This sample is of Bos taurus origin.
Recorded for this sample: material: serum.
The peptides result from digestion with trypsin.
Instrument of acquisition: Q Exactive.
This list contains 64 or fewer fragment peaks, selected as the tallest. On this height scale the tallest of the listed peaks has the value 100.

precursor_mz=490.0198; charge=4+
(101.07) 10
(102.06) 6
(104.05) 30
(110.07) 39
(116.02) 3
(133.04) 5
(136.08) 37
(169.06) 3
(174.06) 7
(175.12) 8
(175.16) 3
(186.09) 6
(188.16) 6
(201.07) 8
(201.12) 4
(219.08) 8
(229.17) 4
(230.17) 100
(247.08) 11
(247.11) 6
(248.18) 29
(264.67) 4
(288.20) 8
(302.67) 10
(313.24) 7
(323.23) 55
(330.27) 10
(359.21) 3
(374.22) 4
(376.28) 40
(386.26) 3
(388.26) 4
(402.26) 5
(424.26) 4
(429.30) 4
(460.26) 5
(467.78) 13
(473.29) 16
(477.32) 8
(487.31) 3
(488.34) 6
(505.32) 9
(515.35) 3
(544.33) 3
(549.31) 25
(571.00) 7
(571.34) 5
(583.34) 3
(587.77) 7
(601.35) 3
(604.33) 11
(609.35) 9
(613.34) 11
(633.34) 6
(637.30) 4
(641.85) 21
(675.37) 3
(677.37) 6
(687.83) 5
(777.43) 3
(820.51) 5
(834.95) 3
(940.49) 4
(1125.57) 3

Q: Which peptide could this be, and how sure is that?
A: MDK(tmt)AGQYSSDLRK(tmt)
Confidence: 0.99

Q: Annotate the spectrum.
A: 376.28 y1; 323.23 y3++; 424.26 y5++; 467.78 y6++; 549.31 y7++; 613.34 y8++; 641.85 y9++; 677.37 y10++; 571.00 y11+++; 609.35 y12+++; 247.08 b2; 604.33 b3; 302.67 b3++; 675.37 b4; 515.35 y2-NH3; 633.34 y9-NH3++; 219.08 a2; 186.09 int GQ; 429.30 int K(tmt)A; 473.29 int DK(tmt); 544.33 int DK(tmt)A; 601.35 int DK(tmt)AG; 101.07 immonium Q; 104.05 immonium M; 136.08 immonium Y; 230.17 cleaved tag

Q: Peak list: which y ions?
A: y1, y3, y5, y6, y7, y8, y9, y10, y11 and y12.